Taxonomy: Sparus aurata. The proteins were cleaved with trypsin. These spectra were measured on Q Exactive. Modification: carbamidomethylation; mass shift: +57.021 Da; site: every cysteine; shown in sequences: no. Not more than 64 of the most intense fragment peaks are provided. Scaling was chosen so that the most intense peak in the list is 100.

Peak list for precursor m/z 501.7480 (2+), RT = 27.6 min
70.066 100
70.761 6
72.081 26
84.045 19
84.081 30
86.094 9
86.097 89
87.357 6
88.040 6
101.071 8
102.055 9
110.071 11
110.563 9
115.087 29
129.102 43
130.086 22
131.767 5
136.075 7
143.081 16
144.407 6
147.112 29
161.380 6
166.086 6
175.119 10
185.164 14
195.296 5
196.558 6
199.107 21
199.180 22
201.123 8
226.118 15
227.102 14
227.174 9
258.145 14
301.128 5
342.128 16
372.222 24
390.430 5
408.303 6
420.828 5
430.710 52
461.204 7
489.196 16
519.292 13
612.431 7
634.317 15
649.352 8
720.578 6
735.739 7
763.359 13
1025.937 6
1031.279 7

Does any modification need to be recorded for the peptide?
No, there is none to report.

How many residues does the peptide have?
A total of 9 residues.

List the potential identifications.
  AAPEDFPQK | 0.99

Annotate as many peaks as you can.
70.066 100 immonium P
70.761 6 ?
72.081 26 ?
84.045 19 immonium E-H2O
84.081 30 immonium K-NH3
86.094 9 ?
86.097 89 ?
87.357 6 ?
88.040 6 immonium D
101.071 8 immonium Q
102.055 9 immonium E
110.071 11 ?
110.563 9 ?
115.087 29 a(2)
129.102 43 y(1)-H2O
130.086 22 y(1)-NH3
131.767 5 ?
136.075 7 ?
143.081 16 b(2)
144.407 6 ?
147.112 29 y(1)
161.380 6 ?
166.086 6 ?
175.119 10 ?
185.164 14 ?
195.296 5 ?
196.558 6 ?
199.107 21 ?
199.180 22 ?
201.123 8 ?
226.118 15 ?
227.102 14 ?
227.174 9 ?
258.145 14 y(2)-NH3
301.128 5 ?
342.128 16 int. PED
372.222 24 y(3)
390.430 5 ?
408.303 6 ?
420.828 5 ?
430.710 52 y(7)++
461.204 7 ?
489.196 16 int. PEDF
519.292 13 y(4)
612.431 7 ?
634.317 15 y(5)
649.352 8 ?
720.578 6 ?
735.739 7 ?
763.359 13 y(6)
1025.937 6 ?
1031.279 7 ?

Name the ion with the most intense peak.
The peak at m/z 70.066 is immonium P: the immonium ion of proline.

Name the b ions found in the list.
b2.

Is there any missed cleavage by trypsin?
Zero missed sites.

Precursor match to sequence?
The calculated m/z comes out at 501.7482, for an error of -0.4 ppm.